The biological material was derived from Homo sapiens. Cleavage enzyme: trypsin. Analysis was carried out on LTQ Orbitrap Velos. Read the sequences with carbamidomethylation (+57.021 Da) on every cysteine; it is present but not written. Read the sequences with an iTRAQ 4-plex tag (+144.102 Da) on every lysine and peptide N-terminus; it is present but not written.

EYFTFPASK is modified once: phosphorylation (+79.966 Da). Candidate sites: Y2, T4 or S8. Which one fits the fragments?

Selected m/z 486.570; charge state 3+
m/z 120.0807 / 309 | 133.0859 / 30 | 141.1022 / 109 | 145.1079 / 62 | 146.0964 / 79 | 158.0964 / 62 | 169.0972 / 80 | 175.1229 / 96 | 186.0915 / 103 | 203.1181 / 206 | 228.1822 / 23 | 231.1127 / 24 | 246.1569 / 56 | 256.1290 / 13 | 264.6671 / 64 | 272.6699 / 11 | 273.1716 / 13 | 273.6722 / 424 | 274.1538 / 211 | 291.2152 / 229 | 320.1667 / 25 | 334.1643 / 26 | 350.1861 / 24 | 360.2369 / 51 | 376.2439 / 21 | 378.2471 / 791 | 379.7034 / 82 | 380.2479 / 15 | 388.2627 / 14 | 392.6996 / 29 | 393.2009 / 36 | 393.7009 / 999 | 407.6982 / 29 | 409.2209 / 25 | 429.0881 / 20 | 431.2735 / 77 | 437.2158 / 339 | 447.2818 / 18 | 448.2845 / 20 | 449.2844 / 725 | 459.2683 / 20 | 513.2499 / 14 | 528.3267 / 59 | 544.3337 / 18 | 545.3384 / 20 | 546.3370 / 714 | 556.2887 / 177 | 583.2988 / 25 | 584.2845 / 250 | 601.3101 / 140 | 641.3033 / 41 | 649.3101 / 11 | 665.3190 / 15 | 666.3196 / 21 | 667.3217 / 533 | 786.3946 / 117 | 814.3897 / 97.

The modification is assigned to T4: EYFT[Phospho]FPASK. T4 accounts for b2 at 437.2158 and b3 at 584.2845, which Y2 cannot do. y2 at 378.2471, y3 at 449.2844 and y4 at 546.3370 can be matched with the modification on T4, but not with it on S8.

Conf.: high, 99%
Identified fragments:
  291.22 y1
  378.25 y2
  449.28 y3
  546.34 y4
  273.67 y4^2
  274.15 b1
  437.22 b2
  584.28 b3
  360.24 y2-18
  431.27 y3-18
  528.33 y4-18
  264.67 y4-18^2
  667.32 b4-98
  814.39 b5-98
  246.16 a1
  409.22 a2
  556.29 a3
  141.10 PA-28 internal
  169.10 PA internal
  256.13 PAS internal
  120.08 F immonium
  145.11 tag ion